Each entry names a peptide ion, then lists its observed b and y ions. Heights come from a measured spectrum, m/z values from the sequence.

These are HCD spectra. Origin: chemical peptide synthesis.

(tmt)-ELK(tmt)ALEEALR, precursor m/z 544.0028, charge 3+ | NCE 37
175.119,0.640 <y1>
288.203,0.030 <y2>
359.213,0.090 <b1>
359.240,0.180 <y3>
415.281,0.130 <b3++>
450.800,0.190 <b4++>
472.297,0.060 <b2>
488.283,0.190 <y4>
507.342,0.220 <b5++>
571.863,0.480 <b6++>
579.856,0.070 <y8++>
617.325,0.070 <y5>
636.398,1.000 <y9++>
671.903,0.590 <b8++>
728.445,0.250 <b9++>
730.409,0.100 <y6>
801.446,0.120 <y7>
1271.788,0.010 <y9>

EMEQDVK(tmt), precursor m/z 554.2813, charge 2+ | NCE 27
261.090,0.130 <b2>
359.718,0.090 <y4++>
376.276,1.000 <y1>
390.133,0.070 <b3>
424.240,0.100 <y5++>
475.344,0.380 <y2>
489.760,0.020 <y6++>
518.192,0.020 <b4>
590.371,0.540 <y3>
633.218,0.050 <b5>
718.430,0.250 <y4>
732.287,0.030 <b6>
847.472,0.150 <y5>

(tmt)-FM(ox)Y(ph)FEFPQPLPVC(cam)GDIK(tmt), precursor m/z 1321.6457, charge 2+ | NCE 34
376.276,0.450 <y1>
377.239,0.210 <b1>
489.360,0.810 <y2>
524.274,0.080 <b2>
604.387,0.070 <y3>
614.352,0.010 <y9++>
661.408,0.200 <y4>
726.908,0.030 <y11++>
767.304,0.090 <b3>
800.442,0.030 <y12++>
821.439,0.320 <y5>
914.372,0.090 <b4>
920.507,0.040 <y6>
1017.560,1.000 <y7>
1043.415,0.260 <b5>
1130.644,0.040 <y8>
1190.483,0.370 <b6>
1227.697,0.440 <y9>
1355.755,0.020 <y10>
1415.594,0.100 <b8>
1452.808,0.260 <y11>
1599.877,0.050 <y12>
1625.731,0.060 <b10>

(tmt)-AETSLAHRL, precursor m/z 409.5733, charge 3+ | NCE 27
213.135,0.140 <y3++>
248.653,0.190 <y4++>
288.203,0.070 <y2>
301.207,0.060 <b1>
305.195,0.110 <y5++>
348.711,0.050 <y6++>
399.235,0.020 <y7++>
425.262,0.490 <y3>
430.250,0.220 <b2>
496.299,1.000 <y4>
531.298,0.240 <b3>
548.309,0.010 <b8++>
609.383,0.220 <y5>
618.330,0.710 <b4>
696.415,0.070 <y6>
731.414,0.140 <b5>
802.451,0.040 <b6>

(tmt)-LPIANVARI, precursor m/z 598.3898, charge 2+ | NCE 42
132.102,0.020 <y1>
288.203,0.060 <y2>
343.254,1.000 <b1>
359.240,0.050 <y3>
427.266,0.010 <y8++>
440.307,0.050 <b2>
458.309,0.030 <y4>
532.843,0.030 <b8++>
553.391,0.160 <b3>
572.352,0.030 <y5>
624.428,0.140 <b4>
643.389,0.110 <y6>
738.471,0.230 <b5>
756.473,0.040 <y7>
837.540,0.050 <b6>
853.525,0.560 <y8>
908.577,0.030 <b7>

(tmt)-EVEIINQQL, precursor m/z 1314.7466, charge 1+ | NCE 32
260.160,0.010 <y2>
359.213,0.210 <b1>
458.281,0.180 <b2>
587.324,1.000 <b3>
700.408,0.850 <b4>
813.492,0.540 <b5>
927.535,0.250 <b6>
1055.593,0.170 <b7>
1183.652,0.090 <b8>

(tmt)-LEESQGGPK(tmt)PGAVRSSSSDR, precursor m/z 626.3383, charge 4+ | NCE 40
175.119,1.000 <y1>
343.254,0.190 <b1>
377.178,0.030 <y3>
464.210,0.070 <y4>
472.297,0.280 <b2>
543.967,0.070 <y14+++>
559.781,0.160 <y11++>
562.974,0.040 <y15+++>
601.339,0.370 <b3>
605.661,0.100 <y16+++>
634.671,0.070 <y17+++>
638.274,0.210 <y6>
688.371,0.190 <b4>
692.895,0.150 <b9++>
720.700,0.090 <y19+++>
769.933,0.050 <b11++>
776.745,0.300 <b19+++>
786.936,0.040 <y13++>
805.451,0.050 <b12++>
815.447,0.090 <y14++>
816.430,0.120 <b5>
843.958,0.080 <y15++>
873.452,0.120 <b6>
930.473,0.170 <b7>

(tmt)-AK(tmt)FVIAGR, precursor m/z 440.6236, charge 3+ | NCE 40
175.119,0.860 <y1>
232.140,0.120 <y2>
301.207,0.190 <b1>
303.178,0.240 <y3>
329.736,0.320 <b2++>
403.270,0.910 <b3++>
416.262,0.300 <y4>
452.805,1.000 <b4++>
509.347,0.290 <b5++>
510.332,0.110 <y7++>
515.330,0.210 <y5>
544.865,0.090 <b6++>
658.465,0.020 <b2>
662.398,0.260 <y6>
805.534,0.040 <b3>
904.602,0.040 <b4>

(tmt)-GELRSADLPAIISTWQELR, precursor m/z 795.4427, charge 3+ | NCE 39
175.119,0.110 <y1>
288.203,0.150 <y2>
343.213,0.050 <b4++>
386.729,0.020 <b5++>
416.234,0.060 <b2>
417.246,0.030 <y3>
422.248,0.020 <b6++>
479.761,1.000 <b7++>
529.318,0.030 <b3>
536.303,0.100 <b8++>
545.304,0.030 <y4>
584.830,0.090 <b9++>
620.348,0.280 <b10++>
657.364,0.010 <y11++>
676.890,0.190 <b11++>
731.383,0.050 <y5>
733.432,0.070 <b12++>
776.948,0.030 <b13++>
827.472,0.020 <b14++>
832.431,0.060 <y6>
919.463,0.180 <y7>
958.516,0.080 <b7>
985.047,0.050 <y17++>
1032.547,0.130 <y8>
1049.062,0.020 <b17++>
1049.568,0.020 <y18++>
1071.600,0.020 <b8>
1105.605,0.010 <b18++>
1145.631,0.040 <y9>
1216.668,0.030 <y10>
1239.689,0.030 <b10>
1313.721,0.080 <y11>
1426.805,0.070 <y12>